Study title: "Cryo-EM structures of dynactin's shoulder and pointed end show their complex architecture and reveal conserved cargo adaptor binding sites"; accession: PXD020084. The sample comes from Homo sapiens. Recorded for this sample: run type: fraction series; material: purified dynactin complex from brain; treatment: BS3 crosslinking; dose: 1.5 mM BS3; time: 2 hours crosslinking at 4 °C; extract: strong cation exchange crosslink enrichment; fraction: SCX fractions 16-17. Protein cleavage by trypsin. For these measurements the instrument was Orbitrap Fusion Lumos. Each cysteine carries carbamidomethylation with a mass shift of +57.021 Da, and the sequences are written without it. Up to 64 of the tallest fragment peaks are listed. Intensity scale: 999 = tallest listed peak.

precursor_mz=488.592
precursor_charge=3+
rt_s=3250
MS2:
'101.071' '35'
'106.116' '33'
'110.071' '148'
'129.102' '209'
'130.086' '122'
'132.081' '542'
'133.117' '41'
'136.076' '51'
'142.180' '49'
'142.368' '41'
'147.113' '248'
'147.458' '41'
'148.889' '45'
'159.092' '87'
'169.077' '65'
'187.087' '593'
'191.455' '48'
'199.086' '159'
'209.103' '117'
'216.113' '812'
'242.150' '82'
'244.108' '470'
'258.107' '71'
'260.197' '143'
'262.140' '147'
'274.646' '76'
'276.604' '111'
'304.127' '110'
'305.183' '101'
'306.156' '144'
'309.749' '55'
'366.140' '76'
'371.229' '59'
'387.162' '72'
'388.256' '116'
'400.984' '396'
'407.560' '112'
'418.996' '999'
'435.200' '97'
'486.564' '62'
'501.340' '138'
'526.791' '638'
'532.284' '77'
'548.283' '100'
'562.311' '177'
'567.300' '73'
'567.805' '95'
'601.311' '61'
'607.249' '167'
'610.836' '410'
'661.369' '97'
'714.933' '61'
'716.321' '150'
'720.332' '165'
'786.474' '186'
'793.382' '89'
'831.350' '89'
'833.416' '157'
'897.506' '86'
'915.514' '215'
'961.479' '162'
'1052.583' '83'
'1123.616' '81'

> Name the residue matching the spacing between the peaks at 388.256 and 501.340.
Spacing 113.084 -> leucine or isoleucine (L/I), residue mass 113.084.

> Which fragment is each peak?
{"imm(Q)": 101.071, "imm(H)": 110.071, "y1-H2O": 129.102, "y1-NH3": 130.086, "y1": 147.113, "imm(W)": 159.092, "int. AH": 209.103, "a2": 216.113, "int. LQ": 242.150, "b2": 244.108, "y2": 260.197, "int. PAH": 306.156, "y3-NH3": 371.229, "y3": 388.256, "y11 3+": 407.560, "int. PAHE": 435.200, "y4": 501.340, "y9 2+": 526.791, "y10 2+": 562.311, "int. PAHEGD": 607.249, "y11 2+": 610.836, "y7": 786.474, "y8-H2O": 897.506, "y8": 915.514, "y9": 1052.583, "y10": 1123.616}

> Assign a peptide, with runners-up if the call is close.
GWPAHEGDILQIK
Match probability: 0.99
Also possible: none